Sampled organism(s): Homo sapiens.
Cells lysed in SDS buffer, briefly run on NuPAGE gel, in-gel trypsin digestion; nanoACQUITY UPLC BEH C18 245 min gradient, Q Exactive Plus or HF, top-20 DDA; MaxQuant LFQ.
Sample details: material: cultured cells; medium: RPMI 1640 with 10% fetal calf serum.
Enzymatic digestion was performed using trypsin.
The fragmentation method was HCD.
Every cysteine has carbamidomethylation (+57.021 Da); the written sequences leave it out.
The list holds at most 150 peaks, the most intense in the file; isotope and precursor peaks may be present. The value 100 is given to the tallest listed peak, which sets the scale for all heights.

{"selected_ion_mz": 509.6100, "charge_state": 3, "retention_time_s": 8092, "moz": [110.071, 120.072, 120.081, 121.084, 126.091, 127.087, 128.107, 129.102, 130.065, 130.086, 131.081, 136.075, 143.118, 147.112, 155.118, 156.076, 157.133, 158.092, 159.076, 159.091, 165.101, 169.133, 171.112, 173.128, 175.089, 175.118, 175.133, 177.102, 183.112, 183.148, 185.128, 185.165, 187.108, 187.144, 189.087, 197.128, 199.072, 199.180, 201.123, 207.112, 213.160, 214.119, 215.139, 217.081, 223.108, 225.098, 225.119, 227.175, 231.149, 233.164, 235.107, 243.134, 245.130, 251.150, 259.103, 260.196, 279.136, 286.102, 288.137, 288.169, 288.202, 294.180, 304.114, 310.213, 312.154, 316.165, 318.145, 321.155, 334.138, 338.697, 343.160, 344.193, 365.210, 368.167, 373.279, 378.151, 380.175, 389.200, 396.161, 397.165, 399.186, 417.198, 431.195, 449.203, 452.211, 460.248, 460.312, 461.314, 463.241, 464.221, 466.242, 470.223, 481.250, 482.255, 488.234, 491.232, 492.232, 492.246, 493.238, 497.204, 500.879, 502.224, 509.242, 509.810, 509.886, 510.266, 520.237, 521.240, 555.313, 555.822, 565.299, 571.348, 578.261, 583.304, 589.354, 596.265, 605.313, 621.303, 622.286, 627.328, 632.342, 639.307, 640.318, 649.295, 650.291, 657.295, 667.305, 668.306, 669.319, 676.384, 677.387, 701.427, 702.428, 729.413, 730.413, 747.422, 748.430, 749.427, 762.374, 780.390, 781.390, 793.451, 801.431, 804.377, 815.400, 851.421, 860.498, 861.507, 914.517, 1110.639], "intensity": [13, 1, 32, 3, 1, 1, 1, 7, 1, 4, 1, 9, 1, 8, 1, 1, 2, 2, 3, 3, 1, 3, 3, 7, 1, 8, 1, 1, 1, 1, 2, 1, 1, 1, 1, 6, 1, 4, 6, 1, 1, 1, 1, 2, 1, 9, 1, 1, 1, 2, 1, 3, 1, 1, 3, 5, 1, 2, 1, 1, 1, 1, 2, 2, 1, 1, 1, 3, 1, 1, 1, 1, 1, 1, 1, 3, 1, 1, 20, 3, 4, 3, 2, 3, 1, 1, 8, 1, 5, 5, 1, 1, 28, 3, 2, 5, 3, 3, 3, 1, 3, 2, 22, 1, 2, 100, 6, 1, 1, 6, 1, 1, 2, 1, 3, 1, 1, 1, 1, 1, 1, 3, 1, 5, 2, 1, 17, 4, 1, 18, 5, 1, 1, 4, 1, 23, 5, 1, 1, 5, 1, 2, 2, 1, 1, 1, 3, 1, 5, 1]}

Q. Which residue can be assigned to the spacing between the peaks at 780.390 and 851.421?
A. The spacing of 71.031 matches alanine (A), whose residue mass is 71.037.

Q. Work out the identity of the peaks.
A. 147.11 (y1 +K) | 260.20 (y2 +I) | 373.28 (y3 +L) | 187.14 (y3^2) | 460.31 (y4 +S) | 589.35 (y5 +E) | 676.38 (y6 +S) | 338.70 (y6^2) | 747.42 (y7 +A) | 860.50 (y8 +L) | 171.11 (b1 +[Acetyl]-K) | 449.20 (b3 +YD) | 520.24 (b4 +A) | 667.31 (b5 +F) | 780.39 (b6 +L) | 851.42 (b7 +A) | 129.10 (y1-H2O) | 130.09 (y1-NH3) | 571.35 (y5-H2O) | 729.41 (y7-H2O) | 365.21 (y7-H2O^2) | 316.17 (b2-H2O) | 159.08 (b2-NH3^2) | 431.20 (b3-H2O) | 502.22 (b4-H2O) | 649.30 (b5-H2O) | 762.37 (b6-H2O) | 143.12 (a1) | 492.25 (a4) | 639.31 (a5) | 157.13 (int(LA-CO)) | 173.13 (int(SL-CO)) | 183.11 (int(SL-H2O)) | 185.13 (int(LA)) | 189.09 (int(SE-CO)) | 199.07 (int(SE-H2O)) | 199.18 (int(LI-CO)) | 201.12 (int(SL)) | 217.08 (int(SE)) | 227.18 (int(LI)) | 286.10 (int(SES-H2O)) | 304.11 (int(SES)) | 334.14 (int(DAF)) | 417.20 (int(SESL)) | 497.20 (int(YDAF)) | 120.08 (F immonium) | 136.08 (Y immonium) | 121.08 (F immonium+i) | 461.31 (y4+i) | 521.24 (b4+i) | 668.31 (b5+i) | 677.39 (y6+i) | 730.41 (y7-H2O+i) | 748.43 (y7+i) | 749.43 (y7+2i) | 781.39 (b6+i) | 861.51 (y8+i)

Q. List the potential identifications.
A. [Acetyl]-KYDAFLASESLIK
Chance of being right: 99%
Other candidates: n/a

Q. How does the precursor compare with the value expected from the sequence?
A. m/z (calc) = 509.6082; error = +3.5 ppm.

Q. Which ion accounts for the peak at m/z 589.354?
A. That peak, m/z 589.354, is y5: the last 5 residues (ESLIK), charge 1+.

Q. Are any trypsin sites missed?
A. Missed cleavage count: 1; located after K1.